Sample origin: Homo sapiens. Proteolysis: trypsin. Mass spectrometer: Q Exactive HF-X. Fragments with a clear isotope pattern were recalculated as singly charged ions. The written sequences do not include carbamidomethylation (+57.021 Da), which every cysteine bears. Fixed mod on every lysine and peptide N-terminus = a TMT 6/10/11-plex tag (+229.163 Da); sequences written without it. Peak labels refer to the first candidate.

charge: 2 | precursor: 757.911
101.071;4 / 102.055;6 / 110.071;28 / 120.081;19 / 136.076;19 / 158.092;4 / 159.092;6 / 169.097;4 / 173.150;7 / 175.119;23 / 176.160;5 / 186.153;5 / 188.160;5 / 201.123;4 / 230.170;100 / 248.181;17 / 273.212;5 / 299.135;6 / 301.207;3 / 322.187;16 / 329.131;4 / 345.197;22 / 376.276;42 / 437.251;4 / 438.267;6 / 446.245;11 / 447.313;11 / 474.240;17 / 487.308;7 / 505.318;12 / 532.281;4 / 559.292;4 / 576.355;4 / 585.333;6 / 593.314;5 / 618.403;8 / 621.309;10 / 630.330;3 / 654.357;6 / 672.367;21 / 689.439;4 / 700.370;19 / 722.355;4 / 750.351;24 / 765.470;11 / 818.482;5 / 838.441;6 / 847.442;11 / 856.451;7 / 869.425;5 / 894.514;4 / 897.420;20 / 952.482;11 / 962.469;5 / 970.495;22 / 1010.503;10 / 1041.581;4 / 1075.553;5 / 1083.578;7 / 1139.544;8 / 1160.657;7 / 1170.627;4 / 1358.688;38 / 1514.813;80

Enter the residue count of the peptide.
It contains 8 residues.

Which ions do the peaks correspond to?
376.276 y1 +K | 505.318 y2 +E | 618.403 y3 +L | 765.470 y4 +F | 894.514 y5 +E | 1041.581 y6 +F | 1170.627 y7 +E | 345.197 b1 +D | 474.240 b2 +E | 621.309 b3 +F | 750.351 b4 +E | 897.420 b5 +F | 1010.503 b6 +L | 1139.544 b7 +E | 487.308 y2-H2O | 446.245 a2 | 593.314 a3 | 722.355 a4 | 869.425 a5 | 1514.813 prec | 102.055 imm(E) | 120.081 imm(F) | 230.170 tag ion

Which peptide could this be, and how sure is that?
DEFEFLEK
Estimated confidence: almost certain
Competing matches: none close

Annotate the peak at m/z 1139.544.
For m/z 1139.544, the assignment is b7: the first 7 residues (DEFEFLE), charge 1+.

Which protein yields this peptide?
E3 ubiquitin/ISG15 ligase TRIM25 (TRIM25, Q14258), residues 303 to 310.